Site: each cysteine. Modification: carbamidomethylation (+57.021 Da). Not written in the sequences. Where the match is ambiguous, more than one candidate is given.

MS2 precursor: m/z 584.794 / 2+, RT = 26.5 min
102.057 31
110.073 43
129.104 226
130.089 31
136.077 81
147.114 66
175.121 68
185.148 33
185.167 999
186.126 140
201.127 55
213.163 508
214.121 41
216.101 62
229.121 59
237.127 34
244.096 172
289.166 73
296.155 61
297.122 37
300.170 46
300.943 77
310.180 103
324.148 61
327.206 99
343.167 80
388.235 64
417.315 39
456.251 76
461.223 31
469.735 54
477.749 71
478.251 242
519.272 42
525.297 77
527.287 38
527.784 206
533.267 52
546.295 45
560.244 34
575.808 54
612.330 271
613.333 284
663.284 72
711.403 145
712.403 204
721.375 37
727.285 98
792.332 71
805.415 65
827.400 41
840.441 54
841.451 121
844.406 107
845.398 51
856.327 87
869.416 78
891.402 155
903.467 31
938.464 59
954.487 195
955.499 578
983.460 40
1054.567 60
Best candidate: GKNPM[+15.9949]SLDYK
Estimated probability: 90%
PTMs: oxidation on M5 | Chemical formula: C50H81N13O17S | Theoretical neutral mass: 1167.5594 Da | Backbone bonds with an ion: 4 of 9 | Order taken from the database: G1-K2, P4-D8
Fragment matches: 129.104: y(1)-H2O | 130.089: y(1)-NH3 | 136.077: imm. Y | 147.114: y(1) | 186.126: b(2) | 300.170: b(3) | 310.180: y(2) | 805.415: y(7)-CH4SO | 869.416: y(7) | 983.460: y(8)
Probably co-isolated: IVNEVSHVNR, 2+, precursor 583.83. Ions: 175.121: y(1) | 213.163: b(2) | 289.166: y(2) | 327.206: b(3) | 388.235: y(3) | 456.251: b(4) | 525.297: y(4) | 612.330: y(5) | 840.441: y(7) | 954.487: y(8)

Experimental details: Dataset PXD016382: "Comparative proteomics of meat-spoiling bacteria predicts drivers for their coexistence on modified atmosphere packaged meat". Experimental condition: material: bacterial cells; medium: meat simulation medium; time: exponential growth phase. The proteins were cleaved with trypsin. Instrument: Q Exactive HF-X, HCD.